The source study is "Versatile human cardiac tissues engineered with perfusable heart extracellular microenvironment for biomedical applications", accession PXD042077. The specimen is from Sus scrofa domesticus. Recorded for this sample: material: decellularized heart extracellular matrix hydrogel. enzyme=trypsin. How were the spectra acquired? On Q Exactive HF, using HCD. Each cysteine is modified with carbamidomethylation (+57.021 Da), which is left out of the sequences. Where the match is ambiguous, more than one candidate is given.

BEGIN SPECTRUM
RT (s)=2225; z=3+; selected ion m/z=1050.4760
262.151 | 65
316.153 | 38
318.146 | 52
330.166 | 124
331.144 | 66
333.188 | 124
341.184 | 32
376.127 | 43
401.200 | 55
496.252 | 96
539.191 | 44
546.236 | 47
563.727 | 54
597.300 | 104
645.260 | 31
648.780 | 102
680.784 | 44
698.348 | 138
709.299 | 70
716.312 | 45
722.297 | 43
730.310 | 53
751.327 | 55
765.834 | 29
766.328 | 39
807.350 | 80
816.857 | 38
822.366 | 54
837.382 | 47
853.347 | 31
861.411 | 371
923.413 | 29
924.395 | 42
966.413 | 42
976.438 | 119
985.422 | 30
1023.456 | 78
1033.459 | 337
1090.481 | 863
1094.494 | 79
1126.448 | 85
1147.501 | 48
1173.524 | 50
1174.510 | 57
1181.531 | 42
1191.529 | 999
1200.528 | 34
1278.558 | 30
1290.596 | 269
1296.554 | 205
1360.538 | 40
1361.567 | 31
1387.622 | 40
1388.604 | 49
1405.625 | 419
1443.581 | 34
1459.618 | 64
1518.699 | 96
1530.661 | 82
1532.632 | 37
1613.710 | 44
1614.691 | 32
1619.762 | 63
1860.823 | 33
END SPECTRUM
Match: AVCTNYKGEASDYATLDVTGGDYTTYASR [99%]
Mods: only the fixed ones
Formula: C134H201N35O51S
Precursor mass error: +4.1 ppm
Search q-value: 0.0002
Observed mass: 3148.406 Da
Order not fixed by the main ion series: A1-C3, T4-N5, K7-E9, S28-R29
Labelled peaks: {"1191.529": "y11", "1090.481": "y10", "1405.625": "y13", "861.411": "y7", "1033.459": "y9", "1290.596": "y12", "1296.554": "b12", "698.348": "y6", "330.166": "int TLD", "333.188": "y3", "976.438": "y8", "597.300": "y5", "648.780": "b12++", "1518.699": "y14", "496.252": "y4", "1530.661": "b14", "807.350": "b15-H2O++", "1094.494": "b10", "1023.456": "b9", "709.299": "b6", "331.144": "b3", "262.151": "y2", "1459.618": "b13", "1619.762": "y15", "1174.510": "y11-NH3", "730.310": "b13++", "1173.524": "y11-H2O", "1388.604": "y13-NH3", "546.236": "b5", "539.191": "int CTNY", "376.127": "int CTN", "1181.531": "b11", "1387.622": "y13-H2O", "316.153": "int DVT", "765.834": "b14++"}